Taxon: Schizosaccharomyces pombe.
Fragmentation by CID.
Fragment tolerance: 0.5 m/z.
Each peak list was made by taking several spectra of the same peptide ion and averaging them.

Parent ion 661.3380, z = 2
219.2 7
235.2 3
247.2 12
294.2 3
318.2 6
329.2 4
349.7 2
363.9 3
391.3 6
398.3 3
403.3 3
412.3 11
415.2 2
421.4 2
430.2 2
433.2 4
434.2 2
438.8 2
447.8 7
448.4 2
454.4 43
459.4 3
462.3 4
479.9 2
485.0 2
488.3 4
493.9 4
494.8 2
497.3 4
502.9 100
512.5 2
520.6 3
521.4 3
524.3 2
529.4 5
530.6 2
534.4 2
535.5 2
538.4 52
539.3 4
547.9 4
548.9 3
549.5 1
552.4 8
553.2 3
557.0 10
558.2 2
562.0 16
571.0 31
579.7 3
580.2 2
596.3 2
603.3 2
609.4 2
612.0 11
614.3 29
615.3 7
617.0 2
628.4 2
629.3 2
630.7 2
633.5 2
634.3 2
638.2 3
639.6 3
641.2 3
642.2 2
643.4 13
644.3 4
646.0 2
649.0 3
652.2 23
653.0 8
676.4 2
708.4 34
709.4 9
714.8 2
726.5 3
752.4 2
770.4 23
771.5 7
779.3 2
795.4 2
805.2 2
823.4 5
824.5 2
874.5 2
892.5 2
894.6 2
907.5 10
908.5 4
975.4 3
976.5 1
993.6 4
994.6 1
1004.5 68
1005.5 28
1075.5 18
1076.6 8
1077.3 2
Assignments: y(2)+ +FY = 329.2, y(3)+ +T = 430.2, y(5)+ +PS = 614.3, y(6)+ +R = 770.4, y(7)+ +H = 907.5, y(7)++ = 454.4, y(8)+ +P = 1004.5, y(8)++ = 502.9, y(9)+ +A = 1075.5, y(9)++ = 538.4, y(10)++ +F = 612.0, b(2)+ +VF = 247.2, b(3)+ +A = 318.2, b(4)+ +P = 415.2, b(5)+ +H = 552.4, b(6)+ +R = 708.4, b(8)+ +PS = 892.5, b(9)+ +T = 993.6, b(10)++ +F = 571.0, y(3)-H2O+ = 412.3, y(5)-H2O+ = 596.3, b(10)-H2O++ = 562.0, a(2)+ = 219.2, parent-H2O++ = 652.2, y(5)+ 13C = 615.3, b(6)+ 13C = 709.4, y(6)+ 13C = 771.5, y(7)+ 13C = 908.5, b(9)+ 13C = 994.6, y(8)+ 13C = 1005.5, y(9)+ 13C = 1076.6
Candidate: VFAPHRPSTFY - 99%
Modifications: none; Explained intensity: 74%